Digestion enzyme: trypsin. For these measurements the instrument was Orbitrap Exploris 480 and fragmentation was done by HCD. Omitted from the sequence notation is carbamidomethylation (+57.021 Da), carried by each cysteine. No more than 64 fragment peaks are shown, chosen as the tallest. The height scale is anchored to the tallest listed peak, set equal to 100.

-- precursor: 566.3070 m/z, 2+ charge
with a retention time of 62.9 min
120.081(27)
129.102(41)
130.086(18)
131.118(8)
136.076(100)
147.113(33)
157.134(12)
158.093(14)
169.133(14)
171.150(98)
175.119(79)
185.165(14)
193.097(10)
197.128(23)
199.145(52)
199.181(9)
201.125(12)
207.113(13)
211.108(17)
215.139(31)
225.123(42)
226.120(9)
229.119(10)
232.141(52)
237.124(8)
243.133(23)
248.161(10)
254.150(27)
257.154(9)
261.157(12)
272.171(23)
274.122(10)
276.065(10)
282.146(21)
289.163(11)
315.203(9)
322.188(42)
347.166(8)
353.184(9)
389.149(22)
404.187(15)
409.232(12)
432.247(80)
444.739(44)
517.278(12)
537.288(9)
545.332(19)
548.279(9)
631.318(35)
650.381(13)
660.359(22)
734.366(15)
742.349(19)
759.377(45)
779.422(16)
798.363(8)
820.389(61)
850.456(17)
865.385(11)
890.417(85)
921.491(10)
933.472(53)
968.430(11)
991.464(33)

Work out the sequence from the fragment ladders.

The precursor at m/z 566.3070, charge 2+, has a neutral mass of 1130.599 Da.

y series, reading in from the C-terminus, initial value water plus a proton (19.018):
y1 147.113: +128.095 = K
y2 248.161: +101.048 = T
y4 432.247: +184.086 = a gap that fits P + S (order open)
y5 545.332: +113.085 = L/I
y6 660.359: +115.027 = D
y7 820.389: +160.030 = C(+57.02)
y8 933.472: +113.083 = L/I
Delta (MH+ - last y): 198.13 = possibly V + V

These singly charged ions give only part of the sequence: [198.13]LCDL[184.086]TK. L stands for leucine or isoleucine, which have the same mass.

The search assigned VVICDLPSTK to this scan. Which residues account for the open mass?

VV accounts for the 198.13 gap (calc. 198.137).
PS accounts for the 184.086 gap (calc. 184.085).
The peptide's calculated mass is 1130.601 Da.

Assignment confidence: 99%
What each peak is: 147.11 -> y1; 248.16 -> y2; 432.25 -> y4; 545.33 -> y5; 660.36 -> y6; 820.39 -> y7; 933.47 -> y8; 199.15 -> b2; 129.10 -> y1-H2O; 130.09 -> y1-NH3; 171.15 -> a2; 389.15 -> ICD internal